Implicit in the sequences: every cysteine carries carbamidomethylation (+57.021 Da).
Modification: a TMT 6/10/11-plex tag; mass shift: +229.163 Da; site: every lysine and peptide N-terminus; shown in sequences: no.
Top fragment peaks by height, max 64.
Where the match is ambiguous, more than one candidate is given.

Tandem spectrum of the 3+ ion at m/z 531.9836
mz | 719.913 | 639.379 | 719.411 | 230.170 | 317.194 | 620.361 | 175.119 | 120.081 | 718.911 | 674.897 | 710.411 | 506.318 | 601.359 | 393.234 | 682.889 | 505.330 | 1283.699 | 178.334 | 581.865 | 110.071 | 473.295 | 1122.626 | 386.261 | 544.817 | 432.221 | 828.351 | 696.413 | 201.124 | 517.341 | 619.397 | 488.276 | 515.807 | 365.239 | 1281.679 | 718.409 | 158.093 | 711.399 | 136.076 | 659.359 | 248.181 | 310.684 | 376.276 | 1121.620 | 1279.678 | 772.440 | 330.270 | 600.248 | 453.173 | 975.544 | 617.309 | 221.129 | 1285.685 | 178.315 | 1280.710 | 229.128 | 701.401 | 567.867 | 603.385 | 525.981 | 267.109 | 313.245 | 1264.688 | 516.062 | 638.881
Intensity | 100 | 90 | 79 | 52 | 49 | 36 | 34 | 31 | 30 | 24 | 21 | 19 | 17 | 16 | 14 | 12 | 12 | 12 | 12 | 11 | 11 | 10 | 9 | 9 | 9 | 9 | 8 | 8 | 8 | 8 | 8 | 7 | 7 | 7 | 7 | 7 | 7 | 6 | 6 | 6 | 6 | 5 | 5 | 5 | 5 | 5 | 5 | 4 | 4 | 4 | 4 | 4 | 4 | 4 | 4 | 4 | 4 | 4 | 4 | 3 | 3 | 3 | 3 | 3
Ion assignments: y1 (175.119); y3 (317.194); y4 (432.221); y7 (975.544); y7++ (488.276); y8++ (544.817); y9++ (601.359); b1 (393.234); b2 (506.318); b3 (619.397); b5++ (517.341); b6++ (581.865); b7++ (639.379); b8++ (674.897); b9++ (710.411); y1-NH3 (158.093); y2-NH3 (229.128); a1 (365.239); prec-H2O+++ (525.981); internal GKED (659.359); immonium Y (136.076); whole tag (230.170)
Peptide: YLLGKEDAAR [very strong]
Mods: only the fixed ones
Chemical formula: C66[13C]8H122N16[15N]2O20
Calculated monoisotopic mass: 1592.9292 Da
Mass error: -0.1 ppm
Intensity explained: 44%
Bonds covered: 8 of 9
Taxon: Homo sapiens
Precursor neutral mass: 1592.929 Da
Residues whose order the peaks leave open: G4-K5

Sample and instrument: Organism(s): Homo sapiens. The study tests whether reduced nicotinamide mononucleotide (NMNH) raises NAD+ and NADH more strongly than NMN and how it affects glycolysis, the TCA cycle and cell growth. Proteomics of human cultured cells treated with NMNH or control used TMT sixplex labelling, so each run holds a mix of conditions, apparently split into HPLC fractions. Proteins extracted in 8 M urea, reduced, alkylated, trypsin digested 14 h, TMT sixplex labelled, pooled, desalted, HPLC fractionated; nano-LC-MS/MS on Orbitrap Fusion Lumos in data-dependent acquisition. The sample: material: cultured cells. The proteins had been digested by trypsin. Instrument: Orbitrap Fusion Lumos (fragmentation by HCD).